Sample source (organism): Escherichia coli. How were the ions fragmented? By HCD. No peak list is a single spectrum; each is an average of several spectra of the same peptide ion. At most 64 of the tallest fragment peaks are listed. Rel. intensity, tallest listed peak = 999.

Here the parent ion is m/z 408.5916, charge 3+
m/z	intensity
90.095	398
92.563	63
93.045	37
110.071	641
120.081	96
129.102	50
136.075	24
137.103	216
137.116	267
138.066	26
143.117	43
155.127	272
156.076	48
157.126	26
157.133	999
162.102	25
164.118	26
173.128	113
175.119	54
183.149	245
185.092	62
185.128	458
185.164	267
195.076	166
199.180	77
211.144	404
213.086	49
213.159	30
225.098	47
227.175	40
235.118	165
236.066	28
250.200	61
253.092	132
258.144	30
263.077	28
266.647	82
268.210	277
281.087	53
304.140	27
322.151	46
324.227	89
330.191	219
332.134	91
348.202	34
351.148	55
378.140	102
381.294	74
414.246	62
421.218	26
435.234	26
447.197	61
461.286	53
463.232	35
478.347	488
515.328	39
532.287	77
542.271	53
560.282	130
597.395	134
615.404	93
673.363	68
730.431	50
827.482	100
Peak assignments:
110.07 → imm(H)
137.12 → y1-H2O
155.13 → y1
157.13 → a2
183.15 → internal PL-CO
185.09 → internal PD-CO
185.13 → b2
185.16 → internal IV-CO
199.18 → internal LL-CO
211.14 → internal PL
213.09 → internal PD
213.16 → internal IV
225.10 → internal DH-CO
227.18 → internal LL
235.12 → internal HP
250.20 → y2-H2O
253.09 → internal DH
268.21 → y2
324.23 → internal PLL
348.20 → internal HPL
381.29 → y3
414.25 → y7++
447.20 → internal PDHP
461.29 → internal HPLL
463.23 → internal DHPL
478.35 → y4
560.28 → internal PDHPL
615.40 → y5
673.36 → internal PDHPLL
730.43 → y6
827.48 → y7
Leading candidate: LAIVPDHPLLK(+8.01)
Confidence: 99%
Modifications: a heavy SILAC label on K11; Molecular formula: C52[13C]6H98N12[15N]2O14; Monoisotopic mass: 1222.7529 Da; Bonds covered: 8 of 10; Protein: Exoribonuclease 2 (rnb, P30850); Location: 97-107; Taxon: Escherichia coli